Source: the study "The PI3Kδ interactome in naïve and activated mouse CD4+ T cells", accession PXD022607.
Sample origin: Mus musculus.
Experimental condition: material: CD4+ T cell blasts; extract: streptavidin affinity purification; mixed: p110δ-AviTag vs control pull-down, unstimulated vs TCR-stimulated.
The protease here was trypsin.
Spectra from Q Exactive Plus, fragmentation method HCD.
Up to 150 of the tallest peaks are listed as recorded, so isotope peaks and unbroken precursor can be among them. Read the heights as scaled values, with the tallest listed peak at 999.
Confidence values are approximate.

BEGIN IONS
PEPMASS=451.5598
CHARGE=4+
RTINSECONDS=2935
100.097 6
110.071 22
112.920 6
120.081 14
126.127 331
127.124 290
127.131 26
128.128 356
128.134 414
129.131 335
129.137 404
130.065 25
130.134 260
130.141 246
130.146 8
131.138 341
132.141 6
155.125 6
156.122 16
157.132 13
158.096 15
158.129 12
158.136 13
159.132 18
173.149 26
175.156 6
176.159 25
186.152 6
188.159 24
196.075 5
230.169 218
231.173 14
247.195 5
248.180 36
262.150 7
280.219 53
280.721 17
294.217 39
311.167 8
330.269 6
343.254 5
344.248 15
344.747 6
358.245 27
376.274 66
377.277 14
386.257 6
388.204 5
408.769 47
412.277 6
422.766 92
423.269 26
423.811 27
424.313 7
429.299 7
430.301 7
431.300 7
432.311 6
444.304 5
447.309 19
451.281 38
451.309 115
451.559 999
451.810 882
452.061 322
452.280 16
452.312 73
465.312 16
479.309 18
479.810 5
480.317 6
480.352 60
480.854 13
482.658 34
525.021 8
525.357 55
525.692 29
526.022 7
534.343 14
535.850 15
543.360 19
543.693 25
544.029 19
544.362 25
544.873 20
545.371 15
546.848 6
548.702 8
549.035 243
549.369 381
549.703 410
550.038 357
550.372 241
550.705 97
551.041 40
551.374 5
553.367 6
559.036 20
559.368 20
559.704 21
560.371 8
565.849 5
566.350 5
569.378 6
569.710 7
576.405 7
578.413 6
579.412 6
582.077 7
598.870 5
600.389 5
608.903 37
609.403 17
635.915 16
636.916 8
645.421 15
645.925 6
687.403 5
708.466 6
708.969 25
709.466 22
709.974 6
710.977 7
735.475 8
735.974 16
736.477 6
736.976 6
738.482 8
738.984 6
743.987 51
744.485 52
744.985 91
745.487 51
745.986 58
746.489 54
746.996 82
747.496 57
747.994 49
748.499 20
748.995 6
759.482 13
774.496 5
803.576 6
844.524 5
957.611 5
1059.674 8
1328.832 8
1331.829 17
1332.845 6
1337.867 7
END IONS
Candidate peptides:
1. [+229.1629]-K[+229.1629]QEILK[+229.1629]K[+229.1629] - good, 85%
2. [+229.1629]-K[+229.1629]QEIIK[+229.1629]K[+229.1629] - speculative, 15%
The I/L forms fit the peaks equally well.
Modified residues: a TMT 6/10/11-plex tag on the N-terminus, a TMT 6/10/11-plex tag on K1, a TMT 6/10/11-plex tag on K6 and a TMT 6/10/11-plex tag on K7
Molecular formula: C72[13C]16H155N15[15N]4O19
Monoisotopic mass: 1802.2165 Da
Precursor mass error: -3.5 ppm
Share of listed intensity explained: 62%
Backbone bonds with an ion: 6 of 6
Annotation (best match):
reporter: 126.127
reporter: 127.124
reporter: 127.131
reporter: 128.128
reporter: 128.134
reporter: 129.131
reporter: 129.137
reporter: 130.134
reporter: 130.141
reporter: 130.146
reporter: 131.138
reporter isotope: 132.141
tag ion: 230.169
tag ion isotope: 231.173
b1++: 294.217
b2++: 358.245
y1+: 376.274
y1+ isotope: 377.277
b3++: 422.766
b3++ isotope: 423.269
y3++: 423.811
y3++ isotope: 424.313
p++++: 451.559
p++++ isotope: 451.810
p++++ 2nd isotope: 452.061
p++++ 3rd isotope: 452.312
b4++: 479.309
b4++ isotope: 479.810
y4++: 480.352
y4++ isotope: 480.854
b5++: 535.850
y5++: 544.873
y5++ isotope: 545.371
y6-NH3++: 600.389
y6++: 608.903
y6++ isotope: 609.403
b3+: 844.524
b4+: 957.611